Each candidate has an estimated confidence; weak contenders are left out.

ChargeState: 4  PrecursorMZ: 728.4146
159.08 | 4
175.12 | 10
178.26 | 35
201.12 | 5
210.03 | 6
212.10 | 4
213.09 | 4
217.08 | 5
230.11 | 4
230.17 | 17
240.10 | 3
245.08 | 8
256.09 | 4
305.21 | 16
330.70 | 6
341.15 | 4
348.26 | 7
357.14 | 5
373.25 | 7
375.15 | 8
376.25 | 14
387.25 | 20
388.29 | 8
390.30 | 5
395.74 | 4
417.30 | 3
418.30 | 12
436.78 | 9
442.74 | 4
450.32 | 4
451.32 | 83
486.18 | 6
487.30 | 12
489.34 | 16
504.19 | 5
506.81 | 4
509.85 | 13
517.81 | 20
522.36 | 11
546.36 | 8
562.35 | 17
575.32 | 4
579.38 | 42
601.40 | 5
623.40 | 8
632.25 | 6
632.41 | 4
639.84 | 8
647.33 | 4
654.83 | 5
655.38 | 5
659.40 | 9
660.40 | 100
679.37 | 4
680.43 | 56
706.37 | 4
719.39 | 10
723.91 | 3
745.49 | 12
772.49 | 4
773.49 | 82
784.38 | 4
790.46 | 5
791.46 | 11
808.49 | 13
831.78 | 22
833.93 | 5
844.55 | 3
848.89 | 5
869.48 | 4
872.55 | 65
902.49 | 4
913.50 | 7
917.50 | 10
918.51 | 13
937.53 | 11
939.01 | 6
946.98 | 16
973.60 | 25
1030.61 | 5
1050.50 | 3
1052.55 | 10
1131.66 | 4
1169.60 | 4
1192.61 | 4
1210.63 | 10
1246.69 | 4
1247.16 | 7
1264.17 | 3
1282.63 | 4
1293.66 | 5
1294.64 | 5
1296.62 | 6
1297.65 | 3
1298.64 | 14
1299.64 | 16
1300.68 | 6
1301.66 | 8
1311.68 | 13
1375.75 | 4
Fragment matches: y(1) at 175.12 | y(8)++ at 517.81 | y(9)++ at 575.32 | y(10)++ at 639.84 | y(13)++ at 784.38 | y(14)++ at 833.93 | y(16)++ at 946.98 | y(19)++ at 1247.16 | y(19)+++ at 831.78 | b(1) at 418.30 | b(4)++ at 509.85 | b(12)++ at 939.01 | b(14)++ at 1052.55 | y(6)-NH3 at 790.46 | y(6)-NH3++ at 395.74 | y(7)-NH3 at 918.51 | a(1) at 390.30 | precursor-H2O++++ at 723.91 | tag ion at 305.21
Assignment: [+304.2071]-LPAK[+304.2071]PEVSSDEDVQYRVITR (fairly confident)
PTMs: a TMTpro tag on the N-terminus and a TMTpro tag on K4 | Elemental formula: C116[13C]14H214N30[15N]4O40 | Calculated mass: 2909.6108 Da | Error: +6.4 ppm | Matched intensity: 16% | Bonds covered: 9 of 19 | Protein: Trifunctional enzyme subunit alpha, mitochondrial (Hadha, Q8BMS1) | Order taken from the database: P2-K4, P5-E6, S8-D10, V13-Q14, Y15-T19

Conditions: The sample was prepared from Mus musculus. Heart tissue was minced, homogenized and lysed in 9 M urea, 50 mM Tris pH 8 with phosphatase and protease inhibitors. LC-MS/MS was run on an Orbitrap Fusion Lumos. Experimental condition: material: heart. Proteolytic enzyme: trypsin. The spectra come from Orbitrap Fusion Lumos, and fragmentation was by HCD.